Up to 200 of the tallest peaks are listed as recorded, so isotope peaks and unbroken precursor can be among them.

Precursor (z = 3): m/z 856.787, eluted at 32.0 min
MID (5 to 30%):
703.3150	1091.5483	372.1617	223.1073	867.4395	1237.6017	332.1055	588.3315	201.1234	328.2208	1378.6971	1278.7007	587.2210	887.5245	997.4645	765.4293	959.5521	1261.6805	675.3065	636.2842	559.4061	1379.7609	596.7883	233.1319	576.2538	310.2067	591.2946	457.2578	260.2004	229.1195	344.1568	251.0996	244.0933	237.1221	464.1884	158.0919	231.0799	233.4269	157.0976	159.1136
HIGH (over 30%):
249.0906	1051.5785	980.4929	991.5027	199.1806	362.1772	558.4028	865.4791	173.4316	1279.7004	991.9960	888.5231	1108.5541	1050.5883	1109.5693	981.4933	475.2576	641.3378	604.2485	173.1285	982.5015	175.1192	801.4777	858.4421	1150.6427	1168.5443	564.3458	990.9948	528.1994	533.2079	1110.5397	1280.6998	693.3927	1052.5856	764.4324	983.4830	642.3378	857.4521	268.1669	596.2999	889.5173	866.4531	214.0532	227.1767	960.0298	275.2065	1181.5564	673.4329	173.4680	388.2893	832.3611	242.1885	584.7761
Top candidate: IITM[Oxidation]LPSSM[Oxidation]NAVEVYSGANGILKK - probable, 90%
Modifications: oxidation on M4 and oxidation on M9
Formula: C112H190N28O36S2
Matched intensity: 21%
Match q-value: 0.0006
Protein: 3-hydroxyisobutyrate dehydrogenase, mitochondrial (Hibadh, Q99L13)
Taxon: Mus musculus
Annotated peaks:
275.2065,y2
388.2893,y3
558.4028,y5
887.5245,y9
1050.5883,y10
1278.7007,y12
990.9948,y19^2+
227.1767,b2
328.2208,b3
475.2576,b4
588.3315,b5
1261.6805,y12-NH3
310.2067,b3-H2O
199.1806,a2
559.4061,y5 isotope
991.5027,y19^2+ isotope
991.9960,y19^2+ 2nd isotope
Apparently also in the isolation window: KIDHFPEDADYEQDTAEYLLR [z=3] - y1 175.1192, y4 564.3458, b5 641.3378, y5 693.3927, y8 980.4929, y9 1108.5541, y10 1237.6017

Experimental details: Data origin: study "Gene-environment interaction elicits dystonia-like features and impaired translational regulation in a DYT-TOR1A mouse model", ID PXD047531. Species: Mus musculus. Recorded for this sample: material: cerebral cortex; treatment: naive (no nerve injury); fraction: 5. The peptides come from proteins digested with trypsin. Spectra were acquired by HCD fragmentation; the instrument was Orbitrap Fusion.